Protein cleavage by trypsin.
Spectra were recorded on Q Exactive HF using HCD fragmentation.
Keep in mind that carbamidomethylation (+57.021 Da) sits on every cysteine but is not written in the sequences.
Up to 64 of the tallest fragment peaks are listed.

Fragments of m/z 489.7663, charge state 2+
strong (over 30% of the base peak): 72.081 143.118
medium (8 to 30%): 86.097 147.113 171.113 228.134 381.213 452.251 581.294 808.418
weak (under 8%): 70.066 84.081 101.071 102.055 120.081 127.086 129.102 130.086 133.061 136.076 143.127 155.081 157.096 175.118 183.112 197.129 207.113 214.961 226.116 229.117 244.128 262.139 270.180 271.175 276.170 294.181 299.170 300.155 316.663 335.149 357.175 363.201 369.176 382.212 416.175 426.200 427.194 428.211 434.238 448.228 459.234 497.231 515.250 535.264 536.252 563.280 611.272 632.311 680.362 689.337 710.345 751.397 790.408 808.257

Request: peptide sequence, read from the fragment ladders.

Taking the precursor at m/z 489.7663 with its charge of 2+, we get a neutral mass of 977.518 Da.

y ladder, starting at 19.018 for water plus a proton, read from the C-terminus:
y1 147.113: +128.095 = K
y2 294.181: +147.068 = F
y3 381.213: +87.032 = S
y4 452.251: +71.038 = A
y5 581.294: +129.043 = E
y6 680.362: +99.068 = V
y7 751.397: +71.035 = A
y8 808.418: +57.021 = G
Last y ion to whole peptide (MH+): 170.11 = possibly A + V, or G + L/I (order not shown)

b ions read from the N-terminal end; the starting point is a proton (1.007):
b2 171.113: +170.106 = possibly A + V, or G + L/I (order not shown)
b3 228.134: +57.021 = G
b4 299.170: +71.036 = A

Result: [gap 170.106]GAVEASFK, incomplete where a mass is shown.

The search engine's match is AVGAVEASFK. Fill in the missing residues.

170.106: AV, 170.106 by calculation
Whole peptide: calculated 977.518 Da, measured 977.518.

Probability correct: 0.99
Fragment assignments: 72.081 Imm-V | 84.081 Imm-K-NH3 | 102.055 Imm-E | 120.081 Imm-F | 129.102 y1-H2O | 130.086 y1-NH3 | 143.118 a2 | 147.113 y1 | 157.096 VG internal | 171.113 b2 | 228.134 b3 | 229.117 VE internal | 271.175 a4 | 276.170 y2-H2O | 294.181 y2 | 299.170 b4 | 300.155 AVE internal | 357.175 GAVE internal | 363.201 y3-H2O | 381.213 y3 | 434.238 y4-H2O | 452.251 y4 | 563.280 y5-H2O | 581.294 y5 | 680.362 y6 | 751.397 y7 | 790.408 y8-H2O | 808.418 y8